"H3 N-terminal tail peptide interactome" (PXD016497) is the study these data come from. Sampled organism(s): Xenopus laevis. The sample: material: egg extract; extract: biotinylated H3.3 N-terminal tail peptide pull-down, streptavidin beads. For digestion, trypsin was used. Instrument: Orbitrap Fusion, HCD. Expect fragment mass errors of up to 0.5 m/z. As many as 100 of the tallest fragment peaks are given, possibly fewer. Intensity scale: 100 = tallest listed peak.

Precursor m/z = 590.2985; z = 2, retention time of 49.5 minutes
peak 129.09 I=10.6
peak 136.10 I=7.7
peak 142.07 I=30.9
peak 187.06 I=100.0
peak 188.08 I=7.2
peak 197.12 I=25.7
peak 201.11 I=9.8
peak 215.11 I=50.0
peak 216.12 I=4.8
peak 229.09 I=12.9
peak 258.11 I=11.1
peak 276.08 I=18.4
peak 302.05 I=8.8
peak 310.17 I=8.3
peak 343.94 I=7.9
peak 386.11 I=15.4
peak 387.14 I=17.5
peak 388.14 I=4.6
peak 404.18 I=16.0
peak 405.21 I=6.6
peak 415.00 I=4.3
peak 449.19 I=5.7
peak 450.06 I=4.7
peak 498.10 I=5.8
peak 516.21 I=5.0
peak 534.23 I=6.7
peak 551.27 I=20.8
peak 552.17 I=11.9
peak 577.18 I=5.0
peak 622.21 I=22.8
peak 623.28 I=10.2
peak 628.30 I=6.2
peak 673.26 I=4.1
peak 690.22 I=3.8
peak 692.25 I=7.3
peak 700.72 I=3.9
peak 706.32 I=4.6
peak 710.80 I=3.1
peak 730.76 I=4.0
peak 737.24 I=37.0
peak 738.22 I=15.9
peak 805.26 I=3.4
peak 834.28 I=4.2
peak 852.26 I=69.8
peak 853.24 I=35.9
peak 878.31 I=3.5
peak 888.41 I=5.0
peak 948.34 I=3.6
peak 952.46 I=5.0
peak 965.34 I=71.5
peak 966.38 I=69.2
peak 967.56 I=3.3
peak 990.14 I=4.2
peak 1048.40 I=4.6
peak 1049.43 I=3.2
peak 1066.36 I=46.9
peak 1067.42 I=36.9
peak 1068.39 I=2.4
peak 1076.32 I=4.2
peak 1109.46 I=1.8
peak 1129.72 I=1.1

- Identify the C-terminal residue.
  Lysine (K).

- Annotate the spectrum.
  y2 +EK at 276.08, y3 +Q at 404.18, y4 +F at 551.27, y5 +A at 622.21, y6 +D at 737.24, y7 +D at 852.26, y8 +L at 965.34, y9 +T at 1066.36, b2 +IT at 215.11, y1-H2O at 129.09, y2-H2O at 258.11, y3-H2O at 386.11, y3-NH3 at 387.14, y7-H2O at 834.28, y8-NH3 at 948.34, y9-H2O at 1048.40, b2-H2O at 197.12, b3-H2O at 310.17, a2 at 187.06, y3-NH3 13C at 388.14, y5 13C at 623.28, y6 13C at 738.22, y7 13C at 853.24, y9 13C at 1067.42

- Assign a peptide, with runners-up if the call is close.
  ITLDDAFQEK (0.99)

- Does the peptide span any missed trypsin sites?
  No missed sites.